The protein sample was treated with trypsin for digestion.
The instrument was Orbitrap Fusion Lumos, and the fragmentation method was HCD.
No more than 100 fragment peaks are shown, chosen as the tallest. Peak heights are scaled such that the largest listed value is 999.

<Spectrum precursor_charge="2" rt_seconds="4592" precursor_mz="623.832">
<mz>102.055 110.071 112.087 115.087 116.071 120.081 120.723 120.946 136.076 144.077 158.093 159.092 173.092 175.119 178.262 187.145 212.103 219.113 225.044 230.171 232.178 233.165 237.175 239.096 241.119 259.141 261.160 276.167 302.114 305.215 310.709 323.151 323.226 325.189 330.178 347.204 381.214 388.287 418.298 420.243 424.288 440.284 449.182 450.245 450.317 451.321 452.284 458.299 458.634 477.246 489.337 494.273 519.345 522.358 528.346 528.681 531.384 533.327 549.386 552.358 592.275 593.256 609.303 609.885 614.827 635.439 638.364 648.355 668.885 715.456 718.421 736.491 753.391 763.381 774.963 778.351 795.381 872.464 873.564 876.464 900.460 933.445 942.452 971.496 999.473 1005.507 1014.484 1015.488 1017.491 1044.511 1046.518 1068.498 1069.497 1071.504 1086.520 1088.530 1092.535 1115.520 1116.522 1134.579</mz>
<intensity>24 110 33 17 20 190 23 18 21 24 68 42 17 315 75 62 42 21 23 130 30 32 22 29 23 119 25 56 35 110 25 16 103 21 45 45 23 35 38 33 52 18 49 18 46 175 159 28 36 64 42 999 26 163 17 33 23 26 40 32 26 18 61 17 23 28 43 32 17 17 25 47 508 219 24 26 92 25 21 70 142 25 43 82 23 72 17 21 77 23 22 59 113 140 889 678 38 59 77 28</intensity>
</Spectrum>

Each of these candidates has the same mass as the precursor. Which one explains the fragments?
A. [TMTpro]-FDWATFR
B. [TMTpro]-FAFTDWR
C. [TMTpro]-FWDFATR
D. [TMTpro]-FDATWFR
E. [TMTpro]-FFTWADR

Candidate C: [TMTpro]-FWDFATR. How many b and y ions does each candidate match? 5 for A, 3 for B, 11 for C, 4 for D and 3 for E.

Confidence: 99%
Peak assignments: 175.119 y1; 276.167 y2; 347.204 y3; 494.273 y4; 609.303 y5; 795.381 y6; 452.284 b1; 638.364 b2; 753.391 b3; 900.460 b4; 971.496 b5; 158.093 y1-NH3; 259.141 y2-NH3; 330.178 y3-NH3; 477.246 y4-NH3; 592.275 y5-NH3; 778.351 y6-NH3; 424.288 a1; 872.464 a4; 614.827 precursor-H2O++; 449.182 int(WDF); 112.087 imm. R-NH3; 120.081 imm. F; 159.092 imm. W; 305.215 cleaved tag